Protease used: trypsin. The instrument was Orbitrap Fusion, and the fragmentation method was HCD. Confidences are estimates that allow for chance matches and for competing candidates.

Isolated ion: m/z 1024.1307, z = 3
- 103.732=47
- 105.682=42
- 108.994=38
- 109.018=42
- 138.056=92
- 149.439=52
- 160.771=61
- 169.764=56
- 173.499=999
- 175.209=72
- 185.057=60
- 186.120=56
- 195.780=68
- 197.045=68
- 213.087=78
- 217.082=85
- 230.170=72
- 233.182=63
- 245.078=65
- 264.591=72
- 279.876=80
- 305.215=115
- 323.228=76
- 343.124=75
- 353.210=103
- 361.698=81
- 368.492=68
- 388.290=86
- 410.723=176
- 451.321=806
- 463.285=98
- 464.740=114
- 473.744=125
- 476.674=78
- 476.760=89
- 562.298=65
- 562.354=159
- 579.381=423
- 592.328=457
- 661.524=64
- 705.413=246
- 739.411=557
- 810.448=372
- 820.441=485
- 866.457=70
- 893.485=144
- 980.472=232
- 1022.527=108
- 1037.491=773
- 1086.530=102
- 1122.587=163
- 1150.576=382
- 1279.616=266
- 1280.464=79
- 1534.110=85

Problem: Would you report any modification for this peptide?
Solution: Yes, the peptide has a TMTpro tag on the N-terminus, carbamidomethylation on C6, oxidation on M18, carbamidomethylation on C20 and a TMTpro tag on K22.

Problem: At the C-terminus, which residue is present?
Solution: K = lysine.

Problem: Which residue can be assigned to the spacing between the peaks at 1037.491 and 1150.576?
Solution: The two peaks differ by 113.085; this matches leucine or isoleucine (L/I), residue mass 113.084.

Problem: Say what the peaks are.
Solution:
ion	m/z
internal-TD	217.082
internal-DE	245.078
intact tag	305.215
y3-NH3++	361.698
y1	451.321
b2	463.285
y2-NH3	562.354
y2	579.381
b3	592.328
b4	705.413
y3	739.411
y4	810.448
b5	820.441
y5-CH4SO	893.485
b6	980.472
y6-CH4SO	1022.527
b7	1037.491
y6	1086.530
a8	1122.587
b8	1150.576
b9	1279.616

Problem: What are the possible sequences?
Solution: [TMTpro]-GTELDC[Carbamidomethyl]GIETDSGTDEEM[Oxidation]AC[Carbamidomethyl]QK[TMTpro], 99%

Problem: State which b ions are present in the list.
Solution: b2, b3, b4, b5, b6, b7, b8 and b9.

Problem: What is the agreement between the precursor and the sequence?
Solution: Calculated m/z 1024.1309 implies an error of -0.2 ppm.